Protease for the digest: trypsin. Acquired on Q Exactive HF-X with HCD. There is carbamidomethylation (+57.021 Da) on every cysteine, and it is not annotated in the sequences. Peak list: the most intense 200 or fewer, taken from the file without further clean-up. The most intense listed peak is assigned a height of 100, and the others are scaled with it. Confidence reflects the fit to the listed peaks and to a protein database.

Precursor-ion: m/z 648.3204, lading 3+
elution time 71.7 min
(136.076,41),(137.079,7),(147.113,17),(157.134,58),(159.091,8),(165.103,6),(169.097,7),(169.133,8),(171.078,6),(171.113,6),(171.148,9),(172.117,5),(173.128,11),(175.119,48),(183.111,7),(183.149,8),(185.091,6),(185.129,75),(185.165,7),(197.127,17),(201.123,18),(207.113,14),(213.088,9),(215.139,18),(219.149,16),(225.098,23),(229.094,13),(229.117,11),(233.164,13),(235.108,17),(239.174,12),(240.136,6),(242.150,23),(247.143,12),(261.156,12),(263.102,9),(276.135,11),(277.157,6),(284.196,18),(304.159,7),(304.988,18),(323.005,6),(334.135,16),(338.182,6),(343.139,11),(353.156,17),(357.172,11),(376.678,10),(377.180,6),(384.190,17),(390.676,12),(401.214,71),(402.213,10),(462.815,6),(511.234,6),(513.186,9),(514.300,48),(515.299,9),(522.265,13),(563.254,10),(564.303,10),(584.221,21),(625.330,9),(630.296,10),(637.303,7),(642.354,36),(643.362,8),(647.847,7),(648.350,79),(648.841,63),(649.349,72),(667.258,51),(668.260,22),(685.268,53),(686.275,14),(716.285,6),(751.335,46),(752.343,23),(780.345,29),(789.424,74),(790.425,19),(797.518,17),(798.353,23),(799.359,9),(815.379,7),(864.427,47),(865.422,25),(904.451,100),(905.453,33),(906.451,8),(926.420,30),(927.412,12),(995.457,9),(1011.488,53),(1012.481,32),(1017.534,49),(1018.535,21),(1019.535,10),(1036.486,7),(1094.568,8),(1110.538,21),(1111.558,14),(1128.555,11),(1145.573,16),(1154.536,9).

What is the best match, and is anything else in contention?
SHQCATIQLDFQLPER 99%

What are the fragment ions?
175.119 = y1+, 197.127 = int TI-H2O, 201.123 = int LD-CO, 215.139 = int TI, 225.098 = b2+, 229.117 = int LD, 235.108 = int DF-CO, 242.150 = int IQ, 263.102 = int DF, 276.135 = int FQ, 304.159 = y2+, 334.135 = b6-H2O++, 343.139 = b6++, 353.156 = b3+, 384.190 = y3-NH3+, 390.676 = b7-H2O++, 401.214 = y3+, 513.186 = b4+, 514.300 = y4+, 515.299 = y4+ iso1, 564.303 = y9-H2O++, 584.221 = b5+, 625.330 = y5-NH3+, 642.354 = y5+, 643.362 = y5+ iso1, 667.258 = b6-H2O+, 668.260 = b6-H2O+ iso1, 685.268 = b6+, 686.275 = b6+ iso1, 780.345 = b7-H2O+, 789.424 = y6+, 790.425 = y6+ iso1, 798.353 = b7+, 799.359 = b7+ iso1, 904.451 = y7+, 905.453 = y7+ iso1, 906.451 = y7+ iso2, 926.420 = b8+, 1017.534 = y8+, 1018.535 = y8+ iso1, 1019.535 = y8+ iso2, 1128.555 = y9-NH3+, 1154.536 = b10+

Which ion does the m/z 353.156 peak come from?
m/z 353.156 is b3+: the first 3 residues (SHQ), charge 1+.

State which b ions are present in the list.
b2, b3, b4, b5, b6, b7, b8 and b10.

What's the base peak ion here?
The annotation at m/z 904.451 is y7+, which stands for the last 7 residues (DFQLPER), charge 1+.